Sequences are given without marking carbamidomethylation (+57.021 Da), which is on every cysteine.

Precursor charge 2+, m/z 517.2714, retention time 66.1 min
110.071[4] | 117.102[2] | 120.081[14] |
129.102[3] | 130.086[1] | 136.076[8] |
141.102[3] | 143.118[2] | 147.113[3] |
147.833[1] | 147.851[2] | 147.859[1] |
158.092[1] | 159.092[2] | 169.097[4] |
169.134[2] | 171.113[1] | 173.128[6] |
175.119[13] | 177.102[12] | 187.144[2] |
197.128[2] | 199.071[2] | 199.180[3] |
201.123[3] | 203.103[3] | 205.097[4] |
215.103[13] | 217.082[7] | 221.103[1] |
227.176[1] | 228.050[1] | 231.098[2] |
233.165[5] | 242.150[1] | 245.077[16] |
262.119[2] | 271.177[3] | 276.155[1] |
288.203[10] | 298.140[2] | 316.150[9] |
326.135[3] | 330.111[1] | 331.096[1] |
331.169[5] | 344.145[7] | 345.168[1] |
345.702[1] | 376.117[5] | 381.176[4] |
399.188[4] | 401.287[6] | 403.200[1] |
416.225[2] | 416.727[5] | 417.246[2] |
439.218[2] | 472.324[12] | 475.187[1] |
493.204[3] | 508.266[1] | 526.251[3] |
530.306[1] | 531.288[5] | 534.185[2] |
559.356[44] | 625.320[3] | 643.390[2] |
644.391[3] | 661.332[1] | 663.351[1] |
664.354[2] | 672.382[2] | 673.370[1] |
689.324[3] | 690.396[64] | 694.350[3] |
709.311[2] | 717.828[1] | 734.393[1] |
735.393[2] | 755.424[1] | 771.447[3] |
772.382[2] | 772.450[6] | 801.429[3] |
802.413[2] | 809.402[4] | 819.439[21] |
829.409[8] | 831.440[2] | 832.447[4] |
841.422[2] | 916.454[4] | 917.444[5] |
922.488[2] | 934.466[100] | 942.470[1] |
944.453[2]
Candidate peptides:
#1 VN[+0.9840]EMSAILR (confidence 0.99)
Chemical formula: C43H76N12O15S
Species: Mus musculus
Stretches of unproven order: none
Matched peaks: y1 +R (175.119); y2 +L (288.203); y3 +I (401.287); y4 +A (472.324); y5 +S (559.356); y6 +M (690.396); y6^2 (345.702); y7 +E (819.439); y8 +N[+0.9840] (934.466); b2 +VN[+0.9840] (215.103); b3 +E (344.145); b4 +M (475.187); y1-NH3 (158.092); y2-NH3 (271.177); y6-H2O (672.382); y6-NH3 (673.370); y7-H2O (801.429); y7-NH3 (802.413); y8-H2O (916.454); y8-NH3 (917.444); b3-H2O (326.135); a3 (316.150); p-H2O^2 (508.266); internal IL-CO (199.180); internal N[+0.9840]E-CO (217.082); internal IL (227.176); internal N[+0.9840]E (245.077); internal N[+0.9840]EM (376.117); internal MSAI (403.200)

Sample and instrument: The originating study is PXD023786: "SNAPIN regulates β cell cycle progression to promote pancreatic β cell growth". The sample derives from Mus musculus. Experimental condition: strain: Min6; material: pancreatic beta cell line cells; treatment: anti-Flag pull-down; extract: Flag immunoprecipitation eluate. The proteins were cleaved with trypsin. MS/MS on Orbitrap Fusion Lumos, fragmentation by HCD.